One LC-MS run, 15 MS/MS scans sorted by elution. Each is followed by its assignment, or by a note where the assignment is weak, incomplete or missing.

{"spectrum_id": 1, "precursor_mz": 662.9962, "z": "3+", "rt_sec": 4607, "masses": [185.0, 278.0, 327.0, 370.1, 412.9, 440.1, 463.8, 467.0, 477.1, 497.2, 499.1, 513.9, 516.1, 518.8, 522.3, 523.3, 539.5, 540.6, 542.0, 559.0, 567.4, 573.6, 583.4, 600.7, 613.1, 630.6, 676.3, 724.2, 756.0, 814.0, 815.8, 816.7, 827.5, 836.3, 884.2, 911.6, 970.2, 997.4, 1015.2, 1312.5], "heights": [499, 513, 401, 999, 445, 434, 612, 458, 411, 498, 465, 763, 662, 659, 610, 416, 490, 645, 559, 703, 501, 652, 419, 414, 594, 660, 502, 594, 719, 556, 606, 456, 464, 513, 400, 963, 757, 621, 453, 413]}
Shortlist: no peptide assigned

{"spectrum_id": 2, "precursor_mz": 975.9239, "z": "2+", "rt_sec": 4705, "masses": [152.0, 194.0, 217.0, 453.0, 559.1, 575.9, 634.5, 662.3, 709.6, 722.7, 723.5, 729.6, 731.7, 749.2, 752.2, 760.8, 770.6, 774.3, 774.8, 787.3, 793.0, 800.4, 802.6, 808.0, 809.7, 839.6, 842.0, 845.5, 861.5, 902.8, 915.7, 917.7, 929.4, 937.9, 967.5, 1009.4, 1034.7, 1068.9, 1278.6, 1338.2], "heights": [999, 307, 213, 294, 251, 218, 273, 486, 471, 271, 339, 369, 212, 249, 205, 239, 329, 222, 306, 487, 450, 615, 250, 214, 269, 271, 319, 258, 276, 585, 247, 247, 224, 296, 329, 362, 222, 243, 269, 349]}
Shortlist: unidentified

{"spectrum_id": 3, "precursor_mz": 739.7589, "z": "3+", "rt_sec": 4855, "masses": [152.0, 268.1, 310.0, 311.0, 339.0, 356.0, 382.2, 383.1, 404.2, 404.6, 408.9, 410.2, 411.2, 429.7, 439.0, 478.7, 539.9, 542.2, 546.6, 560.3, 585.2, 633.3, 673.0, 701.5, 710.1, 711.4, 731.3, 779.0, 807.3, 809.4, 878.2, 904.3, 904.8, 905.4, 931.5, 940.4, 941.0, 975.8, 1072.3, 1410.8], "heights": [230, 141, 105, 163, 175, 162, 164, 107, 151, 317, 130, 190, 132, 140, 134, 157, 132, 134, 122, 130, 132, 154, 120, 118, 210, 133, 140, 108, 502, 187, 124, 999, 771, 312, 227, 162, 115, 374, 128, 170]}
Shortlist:
1. APVAAPAPRPLQVAAPPAPAQAR (confidence 0.90)
Error: +0.3 ppm; Matched intensity: 48%; From protein: Flp pilus assembly protein CpaB (cpaB2, Q0K4T9); Species: Cupriavidus necator; Residues whose order the peaks leave open: A1-V3, P6-Q12, V13-A15, P16-A18, P19-R23
Annotated peaks:
b(2)-NH3: 152.0
b(3): 268.1
b(4): 339.0
y(3)-H2O or y(7)++: 356.0
a(5): 382.2
y(8)++: 404.6
b(5): 410.2
y(5): 542.2
b(7)-H2O: 560.3
b(12)++: 585.2
y(8): 807.3
y(18)++: 904.3
y(19)++: 940.4
y(20)++: 975.8
b(15): 1410.8

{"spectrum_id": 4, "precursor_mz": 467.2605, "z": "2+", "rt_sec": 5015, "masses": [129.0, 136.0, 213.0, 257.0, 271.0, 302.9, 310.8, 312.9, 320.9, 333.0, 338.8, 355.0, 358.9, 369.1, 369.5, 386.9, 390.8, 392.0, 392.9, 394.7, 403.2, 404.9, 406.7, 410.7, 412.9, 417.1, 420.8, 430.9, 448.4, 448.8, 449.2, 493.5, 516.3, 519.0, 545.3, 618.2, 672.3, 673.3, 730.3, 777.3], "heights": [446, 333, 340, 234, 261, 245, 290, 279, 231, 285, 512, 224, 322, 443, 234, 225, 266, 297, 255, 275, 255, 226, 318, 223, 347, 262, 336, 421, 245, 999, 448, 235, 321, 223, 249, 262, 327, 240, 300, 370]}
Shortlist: unknown

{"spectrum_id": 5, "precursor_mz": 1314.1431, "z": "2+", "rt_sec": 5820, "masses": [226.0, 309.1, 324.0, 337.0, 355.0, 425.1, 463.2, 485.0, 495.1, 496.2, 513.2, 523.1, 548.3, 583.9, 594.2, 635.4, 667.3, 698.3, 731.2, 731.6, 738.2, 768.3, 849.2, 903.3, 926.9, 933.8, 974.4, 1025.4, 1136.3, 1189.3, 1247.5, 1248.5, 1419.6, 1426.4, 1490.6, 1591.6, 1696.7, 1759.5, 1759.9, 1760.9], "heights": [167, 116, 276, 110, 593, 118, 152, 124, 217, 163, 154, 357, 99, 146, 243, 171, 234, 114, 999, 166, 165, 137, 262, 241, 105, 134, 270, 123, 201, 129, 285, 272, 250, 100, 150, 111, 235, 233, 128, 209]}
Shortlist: no reliable match

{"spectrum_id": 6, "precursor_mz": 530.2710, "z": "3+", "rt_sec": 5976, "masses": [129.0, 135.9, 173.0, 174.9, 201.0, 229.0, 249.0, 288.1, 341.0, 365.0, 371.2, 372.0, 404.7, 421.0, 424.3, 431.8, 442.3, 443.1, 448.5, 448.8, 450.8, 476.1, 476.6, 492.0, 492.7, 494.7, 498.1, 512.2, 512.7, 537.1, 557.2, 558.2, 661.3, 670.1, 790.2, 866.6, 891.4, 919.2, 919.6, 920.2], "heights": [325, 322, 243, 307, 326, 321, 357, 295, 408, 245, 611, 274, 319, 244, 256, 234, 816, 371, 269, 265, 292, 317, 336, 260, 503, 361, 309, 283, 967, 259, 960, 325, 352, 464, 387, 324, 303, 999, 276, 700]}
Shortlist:
1. DLRFEEELDAPVR (confidence 0.98)
Error: +1.2 ppm; Matched intensity: 40%; From protein: Inosine-5'-monophosphate dehydrogenase (guaB, Q0KA41); Species: Cupriavidus necator; Residues whose order the peaks leave open: R3-E5, P11-V12
Annotated peaks:
y(1): 174.9
a(2): 201.0
b(2): 229.0
y(3): 371.2
y(4)-H2O: 424.3
y(4): 442.3
y(12)+++: 492.0
y(5): 557.2
y(5) isotope: 558.2
b(5): 661.3
y(6): 670.1
b(6): 790.2
b(7): 919.2

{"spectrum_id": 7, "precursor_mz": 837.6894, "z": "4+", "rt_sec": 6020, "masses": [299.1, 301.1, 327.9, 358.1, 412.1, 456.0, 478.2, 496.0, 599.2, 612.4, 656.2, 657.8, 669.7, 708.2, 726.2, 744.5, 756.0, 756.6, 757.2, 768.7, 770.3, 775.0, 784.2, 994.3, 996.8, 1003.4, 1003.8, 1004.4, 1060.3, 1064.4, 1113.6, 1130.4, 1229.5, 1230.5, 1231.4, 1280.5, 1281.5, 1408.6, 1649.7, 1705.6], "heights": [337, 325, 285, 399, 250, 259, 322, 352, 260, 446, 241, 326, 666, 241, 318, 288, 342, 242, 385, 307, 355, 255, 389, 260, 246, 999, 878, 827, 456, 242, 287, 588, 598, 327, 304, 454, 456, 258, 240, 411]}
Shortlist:
1. LDNETKTASGIVIPDNAAEKPDQGEVLAIGPGK (confidence 0.90)
Error: +0.9 ppm; Matched intensity: 35%; From protein: Co-chaperonin GroES (groES, Q0KDR8); Species: Cupriavidus necator; Residues whose order the peaks leave open: L1-I11, P14-E19, P21-I29, P31-K33
Annotated peaks:
y(3): 301.1
y(4): 358.1
y(20)-H2O++: 994.3
y(20)++: 1003.4
y(21)++: 1060.3
b(11)-NH3: 1113.6
b(11): 1130.4
b(12): 1229.5
b(12) isotope: 1230.5
y(13): 1280.5
y(13) isotope: 1281.5
y(14): 1408.6

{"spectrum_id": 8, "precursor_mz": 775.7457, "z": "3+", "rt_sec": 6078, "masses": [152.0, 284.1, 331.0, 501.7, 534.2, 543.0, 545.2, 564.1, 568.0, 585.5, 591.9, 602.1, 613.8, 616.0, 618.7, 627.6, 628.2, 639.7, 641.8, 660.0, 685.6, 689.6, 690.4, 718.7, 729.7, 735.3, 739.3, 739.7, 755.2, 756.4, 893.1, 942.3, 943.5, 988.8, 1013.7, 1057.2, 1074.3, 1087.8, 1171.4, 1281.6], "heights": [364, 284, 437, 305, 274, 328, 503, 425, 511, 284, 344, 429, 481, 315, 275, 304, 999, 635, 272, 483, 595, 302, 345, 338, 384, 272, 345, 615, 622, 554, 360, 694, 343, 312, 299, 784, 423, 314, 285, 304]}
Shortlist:
1. IGDAPPQPLPAPASADAQPLSGVR (confidence 0.90)
Error: +1.2 ppm; Matched intensity: 19%; From protein: CoA transferase (H16_A2783, Q0K809); Species: Cupriavidus necator; Residues whose order the peaks leave open: I1-L9, P10-P12, S14-A15, D16-Q18, P19-S21, G22-R24
Annotated peaks:
y(3): 331.0
b(13)++: 613.8
y(6): 628.2
y(15)++: 718.7
y(9): 942.3
y(12): 1171.4

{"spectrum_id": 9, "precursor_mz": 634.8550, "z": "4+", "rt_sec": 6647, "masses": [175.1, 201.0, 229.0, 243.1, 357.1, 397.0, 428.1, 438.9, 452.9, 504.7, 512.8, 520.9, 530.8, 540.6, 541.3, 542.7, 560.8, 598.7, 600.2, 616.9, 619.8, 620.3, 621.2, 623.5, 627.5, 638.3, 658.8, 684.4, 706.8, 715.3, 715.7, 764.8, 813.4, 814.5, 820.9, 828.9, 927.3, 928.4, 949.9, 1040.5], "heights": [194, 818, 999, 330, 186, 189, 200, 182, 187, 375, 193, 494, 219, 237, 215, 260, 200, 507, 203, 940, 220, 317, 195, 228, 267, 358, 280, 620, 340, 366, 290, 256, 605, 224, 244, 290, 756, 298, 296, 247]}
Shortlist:
1. QEAPLVLEQVLVENKTLNDKQK (confidence 0.60)
2. another sequence or form (confidence 0.40)
Annotated peaks:
b(6)-H2O: 620.3
b(6): 638.3
y(11)++: 658.8
y(12)++: 715.3
y(13)++: 764.8
y(14)++: 828.9
y(16)++: 949.9

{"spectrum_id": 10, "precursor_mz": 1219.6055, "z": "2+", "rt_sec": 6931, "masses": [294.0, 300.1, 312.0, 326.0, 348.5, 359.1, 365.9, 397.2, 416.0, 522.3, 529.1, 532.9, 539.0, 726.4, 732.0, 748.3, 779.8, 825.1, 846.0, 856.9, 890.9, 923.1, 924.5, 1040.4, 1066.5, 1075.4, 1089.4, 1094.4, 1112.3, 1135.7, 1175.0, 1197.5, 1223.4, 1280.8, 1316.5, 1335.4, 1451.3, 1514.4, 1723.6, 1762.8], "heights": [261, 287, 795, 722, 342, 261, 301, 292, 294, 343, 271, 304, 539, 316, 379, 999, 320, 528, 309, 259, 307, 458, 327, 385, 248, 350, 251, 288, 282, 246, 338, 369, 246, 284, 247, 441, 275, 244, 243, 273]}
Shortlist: none found

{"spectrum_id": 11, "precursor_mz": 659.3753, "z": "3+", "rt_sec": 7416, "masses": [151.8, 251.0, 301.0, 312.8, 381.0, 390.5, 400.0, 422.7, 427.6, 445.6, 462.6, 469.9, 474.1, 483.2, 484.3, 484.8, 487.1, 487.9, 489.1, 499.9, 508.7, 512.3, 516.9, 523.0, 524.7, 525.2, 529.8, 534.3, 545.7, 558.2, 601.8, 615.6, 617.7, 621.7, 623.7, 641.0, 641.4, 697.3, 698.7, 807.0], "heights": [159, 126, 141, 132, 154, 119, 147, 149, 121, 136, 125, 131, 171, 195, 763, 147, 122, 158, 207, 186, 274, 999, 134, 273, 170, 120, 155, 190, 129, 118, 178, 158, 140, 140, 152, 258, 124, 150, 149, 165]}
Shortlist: none found

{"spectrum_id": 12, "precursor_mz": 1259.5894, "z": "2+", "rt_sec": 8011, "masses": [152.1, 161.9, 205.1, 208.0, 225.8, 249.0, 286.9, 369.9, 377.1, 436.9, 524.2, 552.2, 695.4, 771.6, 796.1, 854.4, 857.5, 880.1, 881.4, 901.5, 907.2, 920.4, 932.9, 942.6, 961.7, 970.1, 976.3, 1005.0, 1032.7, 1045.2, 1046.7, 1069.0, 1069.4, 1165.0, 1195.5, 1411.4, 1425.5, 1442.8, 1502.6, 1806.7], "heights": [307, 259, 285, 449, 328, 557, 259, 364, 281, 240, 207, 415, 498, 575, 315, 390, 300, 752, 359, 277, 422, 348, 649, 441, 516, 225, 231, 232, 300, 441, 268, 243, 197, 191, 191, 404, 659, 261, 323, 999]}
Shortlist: unassigned

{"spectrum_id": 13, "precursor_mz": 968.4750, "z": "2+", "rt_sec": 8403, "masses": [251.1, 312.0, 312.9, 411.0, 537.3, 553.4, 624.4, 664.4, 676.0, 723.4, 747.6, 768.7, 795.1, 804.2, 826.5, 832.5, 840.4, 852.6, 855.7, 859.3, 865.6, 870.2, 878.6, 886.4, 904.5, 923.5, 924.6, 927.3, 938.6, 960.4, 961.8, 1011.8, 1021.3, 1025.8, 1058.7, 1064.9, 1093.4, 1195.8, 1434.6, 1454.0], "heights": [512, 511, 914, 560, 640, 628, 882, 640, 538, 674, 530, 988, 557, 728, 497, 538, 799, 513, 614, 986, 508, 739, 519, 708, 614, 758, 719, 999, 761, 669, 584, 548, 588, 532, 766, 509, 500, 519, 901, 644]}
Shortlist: no reliable match

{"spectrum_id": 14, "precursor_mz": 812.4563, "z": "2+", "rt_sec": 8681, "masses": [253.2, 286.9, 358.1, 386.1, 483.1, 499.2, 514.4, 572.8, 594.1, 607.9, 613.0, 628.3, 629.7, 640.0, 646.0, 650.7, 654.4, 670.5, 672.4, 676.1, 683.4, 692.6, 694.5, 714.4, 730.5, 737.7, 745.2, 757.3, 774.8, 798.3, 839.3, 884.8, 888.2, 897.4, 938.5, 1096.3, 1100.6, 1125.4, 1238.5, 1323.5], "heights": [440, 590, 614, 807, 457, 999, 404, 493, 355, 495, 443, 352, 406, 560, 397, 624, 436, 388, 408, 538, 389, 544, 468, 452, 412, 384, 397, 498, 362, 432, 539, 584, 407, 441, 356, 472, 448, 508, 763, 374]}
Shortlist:
1. AGSGLIDLVALDGPLGR (confidence 0.40)
2. another sequence or form (confidence 0.60)
Annotated peaks:
a(5): 358.1
b(5): 386.1
y(5) or b(6): 499.2
y(8): 798.3
y(9): 897.4
y(11): 1125.4
y(12): 1238.5

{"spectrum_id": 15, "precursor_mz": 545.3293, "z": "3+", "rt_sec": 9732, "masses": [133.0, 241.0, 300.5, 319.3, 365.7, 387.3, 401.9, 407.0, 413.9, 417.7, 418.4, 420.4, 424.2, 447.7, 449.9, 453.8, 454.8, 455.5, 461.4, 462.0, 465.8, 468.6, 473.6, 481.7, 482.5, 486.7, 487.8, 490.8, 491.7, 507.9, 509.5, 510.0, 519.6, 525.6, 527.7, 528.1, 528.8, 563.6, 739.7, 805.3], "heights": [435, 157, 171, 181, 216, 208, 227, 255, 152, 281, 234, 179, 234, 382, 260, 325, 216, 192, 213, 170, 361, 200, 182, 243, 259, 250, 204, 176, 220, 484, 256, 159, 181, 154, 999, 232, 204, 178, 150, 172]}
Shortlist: not identified

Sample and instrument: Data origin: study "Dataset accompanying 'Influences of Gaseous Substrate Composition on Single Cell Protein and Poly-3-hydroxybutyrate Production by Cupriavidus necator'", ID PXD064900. Derived from Cupriavidus necator H16. Recorded for this sample: strain: H16 (ATCC 17699); material: cell pellet; medium: defined minimal medium DSM 55 modified. Protein cleavage by trypsin. The instrument in this experiment was Orbitrap Fusion Lumos. Fragments were measured at unit resolution, so match them within 0.5 m/z.